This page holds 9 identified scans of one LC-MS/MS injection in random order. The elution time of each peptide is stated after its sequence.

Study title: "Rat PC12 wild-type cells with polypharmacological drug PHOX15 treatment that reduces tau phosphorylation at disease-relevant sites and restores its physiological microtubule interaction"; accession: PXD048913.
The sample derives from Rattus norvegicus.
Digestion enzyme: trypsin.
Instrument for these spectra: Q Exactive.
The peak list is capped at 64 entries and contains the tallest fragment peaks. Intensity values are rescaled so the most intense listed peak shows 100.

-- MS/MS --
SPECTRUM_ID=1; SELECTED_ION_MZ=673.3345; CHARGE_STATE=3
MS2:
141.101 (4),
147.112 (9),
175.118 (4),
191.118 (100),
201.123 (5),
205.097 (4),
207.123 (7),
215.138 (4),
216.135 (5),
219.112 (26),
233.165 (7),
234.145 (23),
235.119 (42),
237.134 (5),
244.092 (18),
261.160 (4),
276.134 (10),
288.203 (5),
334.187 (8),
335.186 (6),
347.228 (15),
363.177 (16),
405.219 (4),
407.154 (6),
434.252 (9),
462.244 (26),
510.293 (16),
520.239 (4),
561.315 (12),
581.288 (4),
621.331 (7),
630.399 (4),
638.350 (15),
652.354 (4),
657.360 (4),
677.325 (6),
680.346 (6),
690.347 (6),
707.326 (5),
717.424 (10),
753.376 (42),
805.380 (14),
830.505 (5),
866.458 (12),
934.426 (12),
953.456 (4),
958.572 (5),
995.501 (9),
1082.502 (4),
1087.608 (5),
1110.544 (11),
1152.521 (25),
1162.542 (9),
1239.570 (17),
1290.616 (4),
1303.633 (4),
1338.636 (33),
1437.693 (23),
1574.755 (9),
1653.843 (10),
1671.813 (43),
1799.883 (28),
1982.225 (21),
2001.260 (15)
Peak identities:
* 147.112 = y1
* 191.118 = a2
* 201.123 = internal LS
* 205.097 = internal FG
* 207.123 = internal PH-CO
* 216.135 = y2-H2O
* 219.112 = b2
* 234.145 = y2
* 235.119 = internal PH
* 237.134 = internal HV
* 244.092 = internal DQ
* 276.134 = b3
* 334.187 = internal PHV
* 347.228 = y3
* 363.177 = internal GAPH
* 407.154 = internal DQY
* 510.293 = y4
* 520.239 = internal IDQY
* 581.288 = b6
* 621.331 = y5-NH3
* 638.350 = y5
* 652.354 = a7
* 677.325 = internal PHVVED
* 680.346 = b7
* 753.376 = y6
* 866.458 = y7
* 995.501 = y8
* 1110.544 = y9
* 1152.521 = b11
* 1239.570 = y10
* 1338.636 = y11
* 1437.693 = y12
* 1574.755 = y13
* 1671.813 = y14
* 1799.883 = y16
Proposed sequence: AFGAPHVVEDEIDQYLSK
Confidence: 99%
Retention time: 111.0 min

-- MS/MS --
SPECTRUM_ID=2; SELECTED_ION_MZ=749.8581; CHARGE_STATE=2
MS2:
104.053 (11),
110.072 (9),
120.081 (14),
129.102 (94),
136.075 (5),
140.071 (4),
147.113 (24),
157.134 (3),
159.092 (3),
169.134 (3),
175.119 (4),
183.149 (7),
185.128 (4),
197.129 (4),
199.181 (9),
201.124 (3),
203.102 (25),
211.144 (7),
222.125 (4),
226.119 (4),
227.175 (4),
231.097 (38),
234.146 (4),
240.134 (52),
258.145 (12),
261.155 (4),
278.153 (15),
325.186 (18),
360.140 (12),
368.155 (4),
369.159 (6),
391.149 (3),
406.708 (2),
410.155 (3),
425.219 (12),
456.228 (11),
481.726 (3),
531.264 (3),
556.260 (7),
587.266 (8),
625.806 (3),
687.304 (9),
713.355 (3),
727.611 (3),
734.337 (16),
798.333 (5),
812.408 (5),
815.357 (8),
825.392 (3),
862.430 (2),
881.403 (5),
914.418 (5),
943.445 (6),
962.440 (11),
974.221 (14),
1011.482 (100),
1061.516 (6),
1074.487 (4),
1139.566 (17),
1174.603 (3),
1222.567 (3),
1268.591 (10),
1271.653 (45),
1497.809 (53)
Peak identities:
* 104.053 = immonium M
* 120.081 = immonium F
* 129.102 = y1-H2O
* 147.113 = y1
* 169.134 = internal PV-CO
* 197.129 = internal PV
* 203.102 = a2
* 231.097 = b2
* 240.134 = internal EK-H2O
* 258.145 = internal EK
* 278.153 = y2
* 325.186 = internal PVQ
* 360.140 = b3
* 406.708 = b7²⁺
* 410.155 = internal MMF
* 425.219 = y3
* 456.228 = internal PVQM
* 556.260 = y4
* 587.266 = internal PVQMM
* 625.806 = y10-H2O²⁺
* 687.304 = y5
* 734.337 = internal PVQMMF
* 798.333 = y6-NH3
* 812.408 = b7
* 815.357 = y6
* 914.418 = y7
* 943.445 = b8
* 1011.482 = y8
* 1074.487 = b9
* 1139.566 = y9
* 1268.591 = y10
Proposed sequence: TEEKPVQMMFMK
Confidence: 99%
Retention time: 85.1 min

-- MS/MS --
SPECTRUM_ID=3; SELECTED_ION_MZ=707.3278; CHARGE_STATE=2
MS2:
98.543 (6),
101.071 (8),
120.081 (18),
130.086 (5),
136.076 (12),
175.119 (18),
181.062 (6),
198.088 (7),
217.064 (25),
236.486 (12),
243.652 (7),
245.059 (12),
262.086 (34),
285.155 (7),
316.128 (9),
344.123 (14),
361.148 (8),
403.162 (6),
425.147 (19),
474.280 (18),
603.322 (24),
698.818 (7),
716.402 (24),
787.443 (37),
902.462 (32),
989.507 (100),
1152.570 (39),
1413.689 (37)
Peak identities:
* 136.076 = immonium Y
* 175.119 = y1
* 198.088 = b2-CH4SO
* 245.059 = b2-NH3
* 262.086 = b2
* 316.128 = internal EW
* 361.148 = b3-CH4SO
* 425.147 = b3
* 474.280 = y3
* 603.322 = y4
* 698.818 = p-NH3²⁺
* 716.402 = y5
* 787.443 = y6
* 902.462 = y7
* 989.507 = y8
* 1152.570 = y9
Proposed sequence: M(+15.99)NYSDAIEWLR
Confidence: 99%
Retention time: 107.6 min

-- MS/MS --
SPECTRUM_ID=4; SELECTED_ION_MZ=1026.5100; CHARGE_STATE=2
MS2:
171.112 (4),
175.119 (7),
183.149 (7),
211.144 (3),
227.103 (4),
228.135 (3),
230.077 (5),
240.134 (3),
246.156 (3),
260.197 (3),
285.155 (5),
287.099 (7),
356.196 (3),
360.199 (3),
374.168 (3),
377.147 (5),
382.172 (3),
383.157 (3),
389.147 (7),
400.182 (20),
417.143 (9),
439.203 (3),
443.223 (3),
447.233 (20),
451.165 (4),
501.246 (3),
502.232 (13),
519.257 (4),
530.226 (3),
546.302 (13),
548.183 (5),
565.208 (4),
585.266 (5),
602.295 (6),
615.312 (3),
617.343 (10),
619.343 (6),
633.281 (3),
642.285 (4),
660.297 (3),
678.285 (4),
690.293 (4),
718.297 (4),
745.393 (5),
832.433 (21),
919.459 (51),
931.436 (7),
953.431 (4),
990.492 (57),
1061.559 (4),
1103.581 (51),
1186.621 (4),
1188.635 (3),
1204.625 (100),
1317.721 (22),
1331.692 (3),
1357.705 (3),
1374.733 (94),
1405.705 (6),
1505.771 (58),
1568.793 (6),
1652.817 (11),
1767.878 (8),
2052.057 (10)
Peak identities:
* 171.112 = b2
* 175.119 = y1
* 230.077 = internal ND
* 246.156 = y2
* 285.155 = b3
* 287.099 = internal GND
* 360.199 = y3
* 374.168 = internal ASSQ
* 377.147 = internal NDF
* 382.172 = b4-H2O
* 383.157 = b4-NH3
* 400.182 = b4
* 447.233 = y4
* 451.165 = internal DFMG
* 530.226 = b5-NH3
* 546.302 = y5
* 617.343 = y6
* 678.285 = b6
* 718.297 = b7-NH3
* 745.393 = y7
* 832.433 = y8
* 919.459 = y9
* 931.436 = b9-H2O
* 990.492 = y10
* 1103.581 = y11
* 1186.621 = y12-H2O
* 1204.625 = y12
* 1317.721 = y13
* 1357.705 = y14-NH3
* 1374.733 = y14
* 1505.771 = y15
* 1652.817 = y16
* 1767.878 = y17
Proposed sequence: LGNDFMGLTLASSQAVSNAR
Confidence: 99%
Retention time: 112.0 min

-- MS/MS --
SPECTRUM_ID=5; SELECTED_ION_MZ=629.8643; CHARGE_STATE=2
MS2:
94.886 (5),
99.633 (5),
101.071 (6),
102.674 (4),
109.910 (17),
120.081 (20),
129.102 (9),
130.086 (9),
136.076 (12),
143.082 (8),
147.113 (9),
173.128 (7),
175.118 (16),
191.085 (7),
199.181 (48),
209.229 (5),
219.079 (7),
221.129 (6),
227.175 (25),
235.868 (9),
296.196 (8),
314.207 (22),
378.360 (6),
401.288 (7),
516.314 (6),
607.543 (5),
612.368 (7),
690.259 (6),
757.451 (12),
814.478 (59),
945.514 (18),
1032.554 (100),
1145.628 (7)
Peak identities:
* 101.071 = immonium Q
* 175.118 = y1
* 191.085 = internal SM-CO
* 199.181 = a2
* 219.079 = internal SM
* 227.175 = b2
* 296.196 = b3-H2O
* 314.207 = b3
* 401.288 = y3
* 516.314 = y4
* 612.368 = y5-NH3
* 757.451 = y6
* 814.478 = y7
* 945.514 = y8
* 1032.554 = y9
* 1145.628 = y10
Proposed sequence: LLSMGQLDLLR
Confidence: 99%
Retention time: 114.1 min

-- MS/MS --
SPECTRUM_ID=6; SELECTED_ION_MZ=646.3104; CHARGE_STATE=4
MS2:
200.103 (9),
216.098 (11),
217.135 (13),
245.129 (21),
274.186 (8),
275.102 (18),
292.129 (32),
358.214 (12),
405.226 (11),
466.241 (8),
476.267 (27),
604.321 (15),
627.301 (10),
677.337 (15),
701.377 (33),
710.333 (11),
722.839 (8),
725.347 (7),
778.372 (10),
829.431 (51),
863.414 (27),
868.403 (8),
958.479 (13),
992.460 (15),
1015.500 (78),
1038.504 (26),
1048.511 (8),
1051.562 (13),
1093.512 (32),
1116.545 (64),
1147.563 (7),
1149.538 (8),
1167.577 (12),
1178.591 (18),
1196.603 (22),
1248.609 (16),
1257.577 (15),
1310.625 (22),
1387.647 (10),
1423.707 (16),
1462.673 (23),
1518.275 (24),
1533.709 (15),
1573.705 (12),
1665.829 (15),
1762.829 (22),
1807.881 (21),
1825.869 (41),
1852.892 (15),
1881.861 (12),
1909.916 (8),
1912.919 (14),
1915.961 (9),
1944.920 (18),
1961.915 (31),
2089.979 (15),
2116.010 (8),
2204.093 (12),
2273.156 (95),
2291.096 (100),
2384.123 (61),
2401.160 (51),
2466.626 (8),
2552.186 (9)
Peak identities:
* 200.103 = internal QA
* 216.098 = internal QS
* 274.186 = y2
* 275.102 = b2-NH3
* 292.129 = b2
* 405.226 = y3
* 476.267 = y4
* 604.321 = y5
* 627.301 = y12²⁺
* 701.377 = y6
* 829.431 = y8
* 868.403 = b16-H2O²⁺
* 958.479 = y9
* 1015.500 = y10
* 1038.504 = y19²⁺
* 1093.512 = y21-H2O²⁺
* 1116.545 = y11
* 1310.625 = y13
* 1423.707 = y14
* 1665.829 = y16
* 1807.881 = y17-H2O
* 1825.869 = y17
* 1881.861 = b18
* 1944.920 = y18-H2O
* 2116.010 = y20-NH3
* 2204.093 = y21
* 2291.096 = y22
* 2401.160 = y23-H2O
Proposed sequence: YQSAGLHC(+57.02)LELGHTGEAGPQAMVR
Confidence: 99%
Retention time: 84.3 min

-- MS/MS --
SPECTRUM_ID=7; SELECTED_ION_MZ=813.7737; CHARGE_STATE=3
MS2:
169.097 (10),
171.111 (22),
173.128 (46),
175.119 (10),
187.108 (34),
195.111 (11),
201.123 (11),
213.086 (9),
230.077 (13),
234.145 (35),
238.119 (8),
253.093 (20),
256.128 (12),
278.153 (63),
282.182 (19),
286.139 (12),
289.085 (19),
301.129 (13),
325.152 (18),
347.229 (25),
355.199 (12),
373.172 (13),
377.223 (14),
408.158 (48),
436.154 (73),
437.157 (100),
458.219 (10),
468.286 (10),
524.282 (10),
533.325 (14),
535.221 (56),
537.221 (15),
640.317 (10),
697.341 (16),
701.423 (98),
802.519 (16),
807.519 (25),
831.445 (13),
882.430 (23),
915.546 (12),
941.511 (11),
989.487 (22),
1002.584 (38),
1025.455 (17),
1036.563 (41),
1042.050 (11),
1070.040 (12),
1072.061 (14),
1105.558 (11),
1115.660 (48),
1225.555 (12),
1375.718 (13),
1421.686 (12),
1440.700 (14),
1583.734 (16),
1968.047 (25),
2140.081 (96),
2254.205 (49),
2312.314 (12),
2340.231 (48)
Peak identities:
* 169.097 = b2-H2O
* 187.108 = b2
* 234.145 = y2
* 238.119 = internal PAS-H2O
* 256.128 = internal PAS
* 282.182 = b3-H2O
* 286.139 = internal LGD
* 347.229 = y3
* 355.199 = internal PASV
* 373.172 = internal SLGD
* 533.325 = y5
* 701.423 = y7
* 915.546 = y9
* 1002.584 = y10
* 1042.050 = y20²⁺
* 1115.660 = y11
* 1968.047 = y19
* 2140.081 = y21
* 2340.231 = y23
Proposed sequence: VSLGDSSLEADHIISTIPASVLSK
Confidence: 99%
Retention time: 116.5 min

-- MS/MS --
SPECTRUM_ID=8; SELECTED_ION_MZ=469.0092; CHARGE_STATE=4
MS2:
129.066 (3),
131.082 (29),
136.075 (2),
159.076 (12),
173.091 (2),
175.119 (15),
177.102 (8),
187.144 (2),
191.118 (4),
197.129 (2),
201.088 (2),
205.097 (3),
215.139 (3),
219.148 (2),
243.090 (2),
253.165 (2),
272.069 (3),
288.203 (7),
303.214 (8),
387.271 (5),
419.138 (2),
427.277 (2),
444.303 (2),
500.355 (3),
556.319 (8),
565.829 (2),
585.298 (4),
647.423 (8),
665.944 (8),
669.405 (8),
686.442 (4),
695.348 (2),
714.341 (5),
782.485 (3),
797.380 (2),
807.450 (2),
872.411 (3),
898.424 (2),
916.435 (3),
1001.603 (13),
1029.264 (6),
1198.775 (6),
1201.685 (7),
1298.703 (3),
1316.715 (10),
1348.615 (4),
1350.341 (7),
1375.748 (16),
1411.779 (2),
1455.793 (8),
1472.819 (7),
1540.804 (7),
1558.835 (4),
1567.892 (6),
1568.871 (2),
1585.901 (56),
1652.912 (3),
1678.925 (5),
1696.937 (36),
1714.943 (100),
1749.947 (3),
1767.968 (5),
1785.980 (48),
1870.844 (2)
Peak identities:
* 131.082 = a2
* 159.076 = b2
* 173.091 = internal AE-CO
* 175.119 = y1
* 187.144 = internal TL-CO
* 197.129 = internal TL-H2O
* 201.088 = internal AE
* 215.139 = internal TL
* 427.277 = y3-NH3
* 444.303 = y3
* 556.319 = y4-NH3
* 565.829 = y9²⁺
* 585.298 = b11-H2O²⁺
* 669.405 = y5-NH3
* 782.485 = y6-NH3
* 872.411 = b8
* 1001.603 = y8
* 1201.685 = y10
* 1298.703 = y11-H2O
* 1316.715 = y11
* 1455.793 = y12-NH3
* 1472.819 = y12
* 1567.892 = y13-H2O
* 1568.871 = y13-NH3
* 1585.901 = y13
* 1696.937 = y14-H2O
* 1714.943 = y14
* 1767.968 = y15-H2O
* 1785.980 = y15
Proposed sequence: SAEIRDAETTLLELRR
Confidence: 99%
Retention time: 91.8 min

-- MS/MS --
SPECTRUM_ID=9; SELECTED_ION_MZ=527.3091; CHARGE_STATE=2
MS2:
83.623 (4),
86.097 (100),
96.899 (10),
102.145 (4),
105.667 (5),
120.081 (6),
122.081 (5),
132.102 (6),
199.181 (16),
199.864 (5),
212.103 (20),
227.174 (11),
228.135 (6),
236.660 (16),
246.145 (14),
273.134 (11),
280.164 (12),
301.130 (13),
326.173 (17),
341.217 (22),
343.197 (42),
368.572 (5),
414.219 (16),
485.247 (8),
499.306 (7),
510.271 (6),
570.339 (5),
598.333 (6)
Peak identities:
* 86.097 = immonium L/I
* 132.102 = y1
* 199.181 = a2
* 212.103 = internal PN
* 227.174 = b2
* 228.135 = y2-H2O
* 246.145 = y2
* 273.134 = internal NW-CO
* 301.130 = internal NW
* 326.173 = y3-NH3
* 341.217 = b3
* 343.197 = y3
* 485.247 = internal NWIA
* 510.271 = b4-NH3
Proposed sequence: ILNWIAPNL
Confidence: 98%
Retention time: 130.7 min